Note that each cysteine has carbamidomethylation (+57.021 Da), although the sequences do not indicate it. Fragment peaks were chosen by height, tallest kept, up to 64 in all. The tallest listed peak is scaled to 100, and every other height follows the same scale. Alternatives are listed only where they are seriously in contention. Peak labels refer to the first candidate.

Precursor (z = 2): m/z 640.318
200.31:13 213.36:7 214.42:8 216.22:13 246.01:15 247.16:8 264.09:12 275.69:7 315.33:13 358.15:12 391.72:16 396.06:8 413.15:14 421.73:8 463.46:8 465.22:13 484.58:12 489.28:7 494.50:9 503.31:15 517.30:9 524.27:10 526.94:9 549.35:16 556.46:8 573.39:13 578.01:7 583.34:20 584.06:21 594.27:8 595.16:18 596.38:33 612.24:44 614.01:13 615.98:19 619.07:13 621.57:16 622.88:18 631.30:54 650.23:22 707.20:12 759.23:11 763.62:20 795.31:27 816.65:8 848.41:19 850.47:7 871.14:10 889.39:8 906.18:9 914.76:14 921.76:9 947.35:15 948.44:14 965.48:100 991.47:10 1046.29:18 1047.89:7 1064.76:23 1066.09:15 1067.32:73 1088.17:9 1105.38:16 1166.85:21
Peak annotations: 216.22 (b2), 246.01 (y2), 315.33 (b3), 413.15 (b4-NH3), 489.28 (a5), 503.31 (y4), 517.30 (b5), 583.34 (y10++), 612.24 (b6-H2O), 631.30 (prec-H2O++), 650.23 (y5), 759.23 (b7-H2O), 763.62 (y6), 850.47 (y7), 889.39 (b8-NH3), 965.48 (y8), 1064.76 (y9), 1105.38 (b10)
Plausible peptides: {"NTVDSIFEQAR": "firm, 99%"}
Molecular formula: C54H86N16O20
Explained intensity: 39%
Bond coverage: 9 of 10
Order not fixed by the main ion series: E8-Q9

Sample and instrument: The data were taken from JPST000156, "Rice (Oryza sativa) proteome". The sample originates from Oryza sativa. Sample conditions: material: undifferentiated cultured cells; extract: tryptic digest; fraction: SCX fraction 1. The digest was prepared with trypsin. Measured on LTQ Orbitrap. Low-resolution MS/MS; allow 0.5 m/z on fragment masses.